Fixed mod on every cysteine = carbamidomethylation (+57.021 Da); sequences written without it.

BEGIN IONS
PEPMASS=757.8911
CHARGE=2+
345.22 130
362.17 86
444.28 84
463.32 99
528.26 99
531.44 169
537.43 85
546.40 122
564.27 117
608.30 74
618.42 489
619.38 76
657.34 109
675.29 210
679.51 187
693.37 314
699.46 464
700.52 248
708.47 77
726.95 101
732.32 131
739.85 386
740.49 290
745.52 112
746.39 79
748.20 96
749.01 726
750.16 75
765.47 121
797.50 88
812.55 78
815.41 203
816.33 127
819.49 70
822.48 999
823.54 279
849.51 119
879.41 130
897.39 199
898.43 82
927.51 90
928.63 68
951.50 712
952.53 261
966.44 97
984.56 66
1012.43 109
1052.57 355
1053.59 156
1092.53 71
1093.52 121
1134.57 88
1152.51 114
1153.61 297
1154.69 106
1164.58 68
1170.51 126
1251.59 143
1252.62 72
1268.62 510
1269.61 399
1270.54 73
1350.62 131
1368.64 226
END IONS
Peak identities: 822.48 is y8 | 749.01 is parent-H2O^2+ | 951.50 is y9 | 1268.62 is y12 | 618.42 is y6 | 699.46 is y13-H2O^2+ | 1052.57 is y10 | 693.37 is b6 | 1153.61 is y11 | 823.54 is y8 M+1 | 952.53 is y9 M+1 | 1368.64 is b13 | 675.29 is b6-H2O | 897.39 is b8 | 531.44 is y5 | 1053.59 is y10 M+1 | 1251.59 is b12-H2O or y12-NH3 | 1350.62 is b13-H2O | 732.32 is b7-H2O | 879.41 is b8-H2O | 345.22 is y3 | 1170.51 is b11 | 765.47 is y7 | 564.27 is b5 | 1152.51 is b11-H2O | 1154.69 is y11 M+1 | 463.32 is b4 | 966.44 is b9-H2O | 362.17 is b3 | 444.28 is y4 | 898.43 is b8 M+1 | 708.47 is y13^2+ | 619.38 is y6 M+1 | 984.56 is b9
Suggested sequence: VFDTTEGFSSVVVK (prob. 0.99)
Modified residues: none | Calculated mass: 1513.7664 Da | Explained intensity: 68% | Cleavages seen: 12 of 13 | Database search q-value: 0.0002 | Measured neutral mass: 1513.768 Da

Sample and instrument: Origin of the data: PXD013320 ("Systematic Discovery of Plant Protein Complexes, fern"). Sample: Ceratopteris richardii. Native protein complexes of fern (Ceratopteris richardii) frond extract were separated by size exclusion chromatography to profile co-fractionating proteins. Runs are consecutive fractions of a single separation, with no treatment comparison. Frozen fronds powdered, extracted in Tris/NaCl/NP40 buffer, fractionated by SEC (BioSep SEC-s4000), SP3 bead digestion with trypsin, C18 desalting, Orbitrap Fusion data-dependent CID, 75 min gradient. Sample conditions: run type: fraction series; material: frond extract; extract: native extract, size exclusion chromatography. Digestion enzyme: trypsin. Instrument | Orbitrap Fusion. Fragment tolerance: 0.5 m/z.